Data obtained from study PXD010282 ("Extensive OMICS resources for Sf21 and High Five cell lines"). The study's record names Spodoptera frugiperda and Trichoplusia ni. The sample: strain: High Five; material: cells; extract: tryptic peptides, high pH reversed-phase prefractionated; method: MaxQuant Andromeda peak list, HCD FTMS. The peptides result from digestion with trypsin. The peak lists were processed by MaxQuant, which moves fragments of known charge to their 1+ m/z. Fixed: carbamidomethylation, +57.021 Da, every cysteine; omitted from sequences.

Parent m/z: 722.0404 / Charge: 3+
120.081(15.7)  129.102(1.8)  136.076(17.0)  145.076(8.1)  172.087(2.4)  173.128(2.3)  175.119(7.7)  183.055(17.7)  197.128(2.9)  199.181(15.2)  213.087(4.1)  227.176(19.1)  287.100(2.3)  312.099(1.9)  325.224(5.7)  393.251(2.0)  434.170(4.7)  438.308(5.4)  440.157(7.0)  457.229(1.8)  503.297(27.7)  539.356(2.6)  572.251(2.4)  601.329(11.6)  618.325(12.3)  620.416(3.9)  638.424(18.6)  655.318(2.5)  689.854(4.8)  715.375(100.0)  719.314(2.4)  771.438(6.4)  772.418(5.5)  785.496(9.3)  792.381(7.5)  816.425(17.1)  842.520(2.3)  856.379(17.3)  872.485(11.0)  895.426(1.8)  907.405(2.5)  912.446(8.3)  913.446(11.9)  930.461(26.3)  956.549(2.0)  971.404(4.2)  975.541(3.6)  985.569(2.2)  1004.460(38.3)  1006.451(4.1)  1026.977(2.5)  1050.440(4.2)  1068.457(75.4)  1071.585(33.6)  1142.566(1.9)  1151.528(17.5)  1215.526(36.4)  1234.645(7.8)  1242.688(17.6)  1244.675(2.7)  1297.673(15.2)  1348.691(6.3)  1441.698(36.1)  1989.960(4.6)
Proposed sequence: KPVLTVFGNDYNTPDGTGIR, firm
Modifications: none | Formula: C96H150N26O31 | Precursor mass error: +1.5 ppm | Matched intensity: 47% | Protein: UDP-glucose 4-epimerase (LOC113503711, A0A7E5WLG4) | Residues: 221-240 | Observed mass: 2163.099 Da
Marked peaks:
175.12	y1
503.30	y5
618.33	y6
715.38	y7
816.43	y8
930.46	y9
325.22	b3
438.31	b4
539.36	b5
638.42	b6
785.50	b7
393.25	b7 2+
842.52	b8
956.55	b9
1071.59	b10
1234.65	b11
1348.69	b12
1989.96	b19
912.45	y9-H2O
913.45	y9-NH3
457.23	y9-NH3 2+
620.42	b6-H2O
197.13	int PV
213.09	int PD
287.10	int GND
434.17	int FGND
120.08	imm(F)
136.08	imm(Y)